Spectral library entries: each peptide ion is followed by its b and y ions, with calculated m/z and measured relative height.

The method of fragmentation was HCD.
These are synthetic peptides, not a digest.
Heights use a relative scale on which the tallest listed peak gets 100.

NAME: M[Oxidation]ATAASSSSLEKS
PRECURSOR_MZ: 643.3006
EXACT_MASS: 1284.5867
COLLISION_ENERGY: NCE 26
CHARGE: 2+
     mass  Int. [%] assignment
  219.080       100        b2
  234.145        18        y2
  320.127        33        b3
  363.187        11        y3
  391.165        18        b4
  462.202        21        b5
  476.271         4        y4
  534.264         6     y11²⁺
  549.234         6        b6
  563.304         7        y5
  590.779         6     b12²⁺
  636.266         1        b7
  650.336        10        y6
  737.368        18        y7
  824.400        50        y8
  895.437        54        y9
  923.414         3       b10
  966.474        57       y10
 1052.456         8       b11
 1067.521        60       y11
 1138.559         7       y12

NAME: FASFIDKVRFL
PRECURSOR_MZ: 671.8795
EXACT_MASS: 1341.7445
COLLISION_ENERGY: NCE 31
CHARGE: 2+
     mass  Int. [%] assignment
  132.102         7        y1
  219.113        48        b2
  279.170         5        y2
  306.145        36        b3
  331.721         2      y5²⁺
  389.235         4      y6²⁺
  435.271        23        y3
  445.777        14      y7²⁺
  453.213        11        b4
  519.311        31      y8²⁺
  532.798        18      b9²⁺
  534.340        24        y4
  562.827       100      y9²⁺
  566.297         4        b5
  598.345        48     y10²⁺
  606.332        10     b10²⁺
  662.435        48        y5
  681.324         3        b6
  777.462        97        y6
  809.419         2        b7
  890.546        60        y7
  908.488         3        b8
 1037.614        26        y8
 1064.589         2        b9
 1124.646        51        y9
 1195.683         7       y10

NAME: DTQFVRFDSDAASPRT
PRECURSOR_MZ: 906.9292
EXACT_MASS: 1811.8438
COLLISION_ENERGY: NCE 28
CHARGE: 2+
     mass  Int. [%] assignment
  602.326        64        y6
  804.385        27        y8
  847.400        18     b15²⁺
  849.416       100     y15²⁺
 1009.474        27        b8
 1211.533        36       b10